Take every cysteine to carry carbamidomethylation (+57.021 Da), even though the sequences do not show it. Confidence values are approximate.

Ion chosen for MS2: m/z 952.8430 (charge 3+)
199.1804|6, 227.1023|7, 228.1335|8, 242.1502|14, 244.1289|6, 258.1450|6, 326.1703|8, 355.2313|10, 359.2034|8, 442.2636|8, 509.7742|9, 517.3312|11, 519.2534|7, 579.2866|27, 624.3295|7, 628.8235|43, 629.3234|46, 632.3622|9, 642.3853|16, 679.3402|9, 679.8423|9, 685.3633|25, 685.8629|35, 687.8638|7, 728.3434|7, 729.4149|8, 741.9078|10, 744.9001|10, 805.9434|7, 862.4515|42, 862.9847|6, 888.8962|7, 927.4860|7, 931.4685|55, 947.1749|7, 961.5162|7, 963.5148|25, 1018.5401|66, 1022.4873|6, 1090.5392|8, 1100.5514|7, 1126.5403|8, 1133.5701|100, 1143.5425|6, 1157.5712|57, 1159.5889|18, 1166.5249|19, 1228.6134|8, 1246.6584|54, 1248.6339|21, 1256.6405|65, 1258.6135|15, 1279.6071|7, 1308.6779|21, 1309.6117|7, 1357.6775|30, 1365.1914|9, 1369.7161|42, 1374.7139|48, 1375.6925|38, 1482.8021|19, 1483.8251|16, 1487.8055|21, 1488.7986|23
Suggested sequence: KLAESLSSDPEVLLQIDGVTEDKLEK [confident, 99%]
Elemental formula: C124H210N30O46; Monoisotopic mass: 2855.5015 Da; Precursor error: +2.0 ppm; Share of listed intensity explained: 78%; Cleavages seen: 15 of 25; Protein: RecQ-like DNA helicase BLM (BLM, P54132); Residues: 1248-1273; Organism: Homo sapiens; Observed mass: 2855.507 Da; Stretches of unproven order: K1-E4, S5-L6, S8-D9, P10-E11, T20-E21, K23-K26
Identified fragments: y_4 = 517.3312 | y_5 +D = 632.3622 | y_7 +TE = 862.4515 | y_8 +V = 961.5162 | y_9 +G = 1018.5401 | y_9^2 = 509.7742 | y_10 +D = 1133.5701 | y_11 +I = 1246.6584 | y_12 +Q = 1374.7139 | y_12^2 = 687.8638 | y_13 +L = 1487.8055 | y_17^2 = 963.5148 | b_4 = 442.2636 | b_6 +SL = 642.3853 | b_7 +S = 729.4149 | b_9 +SD = 931.4685 | b_11 +PE = 1157.5712 | b_11^2 = 579.2866 | b_12 +V = 1256.6405 | b_12^2 = 628.8235 | b_13 +L = 1369.7161 | b_13^2 = 685.3633 | b_14 +L = 1482.8021 | b_14^2 = 741.9078 | b_15^2 +Q = 805.9434 | y_2-H2O = 258.1450 | y_12-NH3 = 1357.6775 | y_12-NH3^2 = 679.3402 | precursor-NH3^3 = 947.1749 | int(PE) = 227.1023 | int(LQ) = 242.1502 | int(DK) = 244.1289 | int(PEV) = 326.1703 | int(LLQ) = 355.2313 | b_12^2 M+1 = 629.3234 | y_12-NH3^2 M+1 = 679.8423 | b_13^2 M+1 = 685.8629 | y_13 M+1 = 1488.7986

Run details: The sample was taken from Homo sapiens. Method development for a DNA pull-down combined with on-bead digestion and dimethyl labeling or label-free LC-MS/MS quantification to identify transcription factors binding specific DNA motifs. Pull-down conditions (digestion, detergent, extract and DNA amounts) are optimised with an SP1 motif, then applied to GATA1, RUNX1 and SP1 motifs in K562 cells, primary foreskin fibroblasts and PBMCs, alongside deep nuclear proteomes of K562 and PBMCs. Experimental condition: method: label-free. Digestion enzyme: trypsin. MS2 fragmentation method: HCD.